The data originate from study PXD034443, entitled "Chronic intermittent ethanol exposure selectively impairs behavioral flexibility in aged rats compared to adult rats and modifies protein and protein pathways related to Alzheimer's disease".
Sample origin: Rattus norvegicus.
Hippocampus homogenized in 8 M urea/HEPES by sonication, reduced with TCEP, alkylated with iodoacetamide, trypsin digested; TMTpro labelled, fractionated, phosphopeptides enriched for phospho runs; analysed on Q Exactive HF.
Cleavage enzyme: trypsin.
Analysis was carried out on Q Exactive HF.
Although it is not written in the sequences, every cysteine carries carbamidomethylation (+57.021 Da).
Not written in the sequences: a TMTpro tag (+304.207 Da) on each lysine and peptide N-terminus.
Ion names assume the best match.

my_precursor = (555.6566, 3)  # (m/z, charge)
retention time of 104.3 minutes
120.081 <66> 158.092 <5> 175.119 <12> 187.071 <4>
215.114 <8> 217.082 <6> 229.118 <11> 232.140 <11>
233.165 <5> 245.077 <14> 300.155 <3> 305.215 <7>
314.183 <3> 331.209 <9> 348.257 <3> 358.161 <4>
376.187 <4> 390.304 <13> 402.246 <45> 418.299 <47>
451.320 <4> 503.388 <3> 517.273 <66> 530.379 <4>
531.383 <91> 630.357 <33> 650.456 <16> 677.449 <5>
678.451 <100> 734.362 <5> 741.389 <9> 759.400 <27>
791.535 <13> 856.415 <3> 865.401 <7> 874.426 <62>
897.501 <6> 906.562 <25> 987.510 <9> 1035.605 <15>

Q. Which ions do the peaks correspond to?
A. 678.451 is b3+, 531.383 is b2+, 120.081 is imm F, 517.273 is y5+, 874.426 is y8+, 418.299 is b1+, 402.246 is y4+, 630.357 is y6+, 759.400 is y7+, 906.562 is b5+, 650.456 is a3+, 1035.605 is b6+, 245.077 is int. DE, 791.535 is b4+, 390.304 is a1+, 175.119 is y1+, 229.118 is int. ID, 232.140 is y2+, 331.209 is y3+, 987.510 is y9+, 741.389 is y7-H2O+, 215.114 is y2-NH3+, 305.215 is whole tag, 217.082 is int. DE-CO, 158.092 is y1-NH3+, 376.187 is int. FID, 358.161 is int. IDE, 187.071 is int. DA, 300.155 is int. IDA, 314.183 is y3-NH3+, 856.415 is y8-H2O+, 503.388 is a2+

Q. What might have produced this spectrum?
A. ILFIDEIDAVGR
Assignment confidence: very strong
Next best: -

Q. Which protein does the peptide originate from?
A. AFG3 like matrix AAA peptidase subunit 2 (Afg3l2, F1LN92), residues 402 to 413.

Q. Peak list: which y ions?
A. y1, y2, y3, y4, y5, y6, y7, y8 and y9.

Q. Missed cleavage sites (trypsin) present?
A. No missed sites.

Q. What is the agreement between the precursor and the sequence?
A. The computed m/z is 555.6563; the error is therefore +0.6 ppm.